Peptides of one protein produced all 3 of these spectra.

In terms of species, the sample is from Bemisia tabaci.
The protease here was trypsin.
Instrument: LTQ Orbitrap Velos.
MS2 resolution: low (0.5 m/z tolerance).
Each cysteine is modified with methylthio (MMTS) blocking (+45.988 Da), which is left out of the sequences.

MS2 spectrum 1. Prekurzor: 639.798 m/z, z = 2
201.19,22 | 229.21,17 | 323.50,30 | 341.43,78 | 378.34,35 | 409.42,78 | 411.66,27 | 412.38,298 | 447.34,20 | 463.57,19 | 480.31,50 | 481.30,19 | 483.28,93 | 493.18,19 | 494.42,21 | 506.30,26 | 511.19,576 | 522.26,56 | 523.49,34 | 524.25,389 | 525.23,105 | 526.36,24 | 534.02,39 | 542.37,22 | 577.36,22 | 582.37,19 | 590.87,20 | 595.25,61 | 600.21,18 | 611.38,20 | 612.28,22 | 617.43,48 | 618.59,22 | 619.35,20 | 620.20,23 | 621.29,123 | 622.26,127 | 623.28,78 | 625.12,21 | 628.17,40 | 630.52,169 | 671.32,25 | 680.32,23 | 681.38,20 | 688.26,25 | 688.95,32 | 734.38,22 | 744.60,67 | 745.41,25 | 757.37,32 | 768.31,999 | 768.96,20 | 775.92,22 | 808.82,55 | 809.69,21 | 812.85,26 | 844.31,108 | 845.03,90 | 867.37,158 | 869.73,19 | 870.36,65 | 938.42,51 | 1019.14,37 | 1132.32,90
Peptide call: [-17.0265]-QTQAVMDLCLK 0.99
What each peak is:
- a5, 483.28
- b5-H2O, 493.18
- b5, 511.19
- y4, 522.26
- y5-NH3, 620.20
- prec-H2O++, 630.52
- b7, 757.37
- y6, 768.31
- y7, 867.37
- b8, 870.36
- y8, 938.42
- b10, 1132.32

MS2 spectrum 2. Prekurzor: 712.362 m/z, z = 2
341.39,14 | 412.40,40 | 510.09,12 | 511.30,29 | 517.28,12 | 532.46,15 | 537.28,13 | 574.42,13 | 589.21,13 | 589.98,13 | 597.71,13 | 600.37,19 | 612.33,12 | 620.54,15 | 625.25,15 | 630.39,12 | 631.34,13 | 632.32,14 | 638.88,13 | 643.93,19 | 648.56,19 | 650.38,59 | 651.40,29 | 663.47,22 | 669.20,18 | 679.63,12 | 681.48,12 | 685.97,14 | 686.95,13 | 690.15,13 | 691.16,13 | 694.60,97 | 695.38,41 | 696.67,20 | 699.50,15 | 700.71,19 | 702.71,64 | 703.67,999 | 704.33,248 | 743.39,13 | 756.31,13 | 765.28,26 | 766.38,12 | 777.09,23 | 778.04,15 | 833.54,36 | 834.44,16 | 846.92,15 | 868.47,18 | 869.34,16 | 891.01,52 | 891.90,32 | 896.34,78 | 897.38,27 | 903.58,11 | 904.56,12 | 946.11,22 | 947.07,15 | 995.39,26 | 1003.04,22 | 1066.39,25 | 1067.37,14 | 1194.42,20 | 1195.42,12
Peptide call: QTQAVMDLCLKK 0.99
What each peak is:
- y5, 650.38
- y5 M+1, 651.40
- prec-H2O++, 703.67
- prec-NH3++, 704.33
- y6, 765.28
- y6 M+1, 766.38
- y7, 896.34
- y7 M+1, 897.38
- y8, 995.39
- y9, 1066.39
- y9 M+1, 1067.37

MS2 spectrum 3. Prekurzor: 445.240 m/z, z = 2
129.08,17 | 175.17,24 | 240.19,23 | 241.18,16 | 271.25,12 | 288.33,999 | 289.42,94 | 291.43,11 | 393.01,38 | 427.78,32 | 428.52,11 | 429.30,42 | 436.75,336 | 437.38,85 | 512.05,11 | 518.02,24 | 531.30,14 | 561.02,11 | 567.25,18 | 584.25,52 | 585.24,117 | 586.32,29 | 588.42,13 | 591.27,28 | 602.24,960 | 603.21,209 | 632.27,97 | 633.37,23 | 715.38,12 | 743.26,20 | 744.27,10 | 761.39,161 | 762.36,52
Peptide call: KETQDIR 0.99
What each peak is:
- y1, 175.17
- b2-H2O, 240.19
- y2, 288.33
- b5-H2O, 584.25
- b5-NH3, 585.24
- b5-NH3 M+1, 586.32
- b5, 602.24
- b5 M+1, 603.21
- y5, 632.27
- y5 M+1, 633.37
- b6, 715.38
- y6, 761.39
- y6 M+1, 762.36

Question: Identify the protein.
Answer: NADH dehydrogenase [ubiquinone] 1 alpha subcomplex subunit 8 (BEMITA_LOCUS378, A0A9P0EYH4).

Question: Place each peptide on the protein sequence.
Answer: KETQDIR (49-55), QTQAVMDLCLK (104-114), QTQAVMDLCLKK (104-115).

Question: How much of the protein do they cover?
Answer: 11% of the protein: 19 of 174 residues.